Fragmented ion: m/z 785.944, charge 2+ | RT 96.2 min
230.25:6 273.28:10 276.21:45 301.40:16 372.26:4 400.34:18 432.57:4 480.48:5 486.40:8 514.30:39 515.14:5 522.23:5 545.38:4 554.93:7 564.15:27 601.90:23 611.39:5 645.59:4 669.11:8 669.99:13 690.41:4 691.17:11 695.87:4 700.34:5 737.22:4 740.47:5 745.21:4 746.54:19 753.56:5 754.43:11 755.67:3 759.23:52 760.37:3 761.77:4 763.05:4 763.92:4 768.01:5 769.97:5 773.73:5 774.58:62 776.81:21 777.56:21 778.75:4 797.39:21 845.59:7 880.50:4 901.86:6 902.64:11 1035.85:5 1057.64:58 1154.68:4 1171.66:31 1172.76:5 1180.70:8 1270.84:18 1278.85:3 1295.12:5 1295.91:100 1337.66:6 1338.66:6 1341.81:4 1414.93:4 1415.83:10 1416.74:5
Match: [+229.1629]-AVNPYPPLVDTR - very high, 99%
Modified residues: a TMT 6/10/11-plex tag on the N-terminus
Chemical formula: C69[13C]4H116N17[15N]O20
Monoisotopic mass: 1569.8718 Da
Matched intensity: 60%
Source protein: Methionine aminopeptidase 2 (PAPYR_4890, A0ABQ8UIP8)
Residues: 438-449
Species: Paratrimastix pyriformis
Order not fixed by the main ion series: P7-V9, T11-R12
Fragment assignments:
ion	m/z
y2	276.21
y6	700.34
y7	797.39
y9	1057.64
y10	1171.66
y11	1270.84
b1	301.40
b2	400.34
b3	514.30
b4	611.39
b5	774.58
b9	1180.70
b10	1295.91
y10-NH3	1154.68
b10-NH3	1278.85
a1	273.28
a2	372.26
a3	486.40
a5	746.54
precursor-H2O^2	776.81
b3 iso1	515.14
y10 iso1	1172.76

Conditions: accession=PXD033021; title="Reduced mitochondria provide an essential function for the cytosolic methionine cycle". Biological source: Paratrimastix pyriformis. Recorded for this sample: material: cells; tmt channels: differential centrifugation subcellular fractions (LOPIT). The enzyme used for digestion was trypsin. The mass spectrometer used was Orbitrap Fusion, with CID as the fragmentation method. Fragment tolerance: 0.5 m/z.